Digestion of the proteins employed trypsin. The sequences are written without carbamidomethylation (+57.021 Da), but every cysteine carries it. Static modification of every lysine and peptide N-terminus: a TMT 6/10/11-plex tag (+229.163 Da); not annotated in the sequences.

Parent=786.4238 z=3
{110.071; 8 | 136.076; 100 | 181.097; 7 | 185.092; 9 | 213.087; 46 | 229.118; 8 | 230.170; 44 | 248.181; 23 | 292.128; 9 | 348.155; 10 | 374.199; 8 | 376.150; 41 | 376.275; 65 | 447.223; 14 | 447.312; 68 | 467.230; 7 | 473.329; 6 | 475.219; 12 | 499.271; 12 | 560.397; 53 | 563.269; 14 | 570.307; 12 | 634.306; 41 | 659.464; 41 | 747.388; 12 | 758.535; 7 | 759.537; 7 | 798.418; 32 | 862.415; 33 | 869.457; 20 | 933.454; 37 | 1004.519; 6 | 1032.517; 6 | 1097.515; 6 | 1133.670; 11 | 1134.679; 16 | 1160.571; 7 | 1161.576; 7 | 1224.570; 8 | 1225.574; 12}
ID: M(ox)ADAIDAYQPDYVVLAK (prob. 0.99)
Modifications: oxidation on M1
Calculated mass: 2356.2390 Da
Precursor mass error: +4.5 ppm
Order not shown by the fragments: M1-D3, Y8-Q9, P10-Y12
What each peak is: imm(Y) 136.076, int(PD-CO) 185.092, int(PD) 213.087, int(ID) 229.118, cleaved tag 230.170, int(YQ) 292.128, int(PDY) 376.150, y1 376.275, y2 447.312, int(PDYV) 475.219, b3-CH4SO 499.271, y3 560.397, b3 563.269, b4-CH4SO 570.307, b4 634.306, y4 659.464, b5 747.388, y5 758.535, b6-CH4SO 798.418, b6 862.415, b7-CH4SO 869.457, b7 933.454, b8-CH4SO 1032.517, y8 1133.670, b9-CH4SO 1160.571, b9-CH4SO iso1 1161.576, b9 1224.570, b9 iso1 1225.574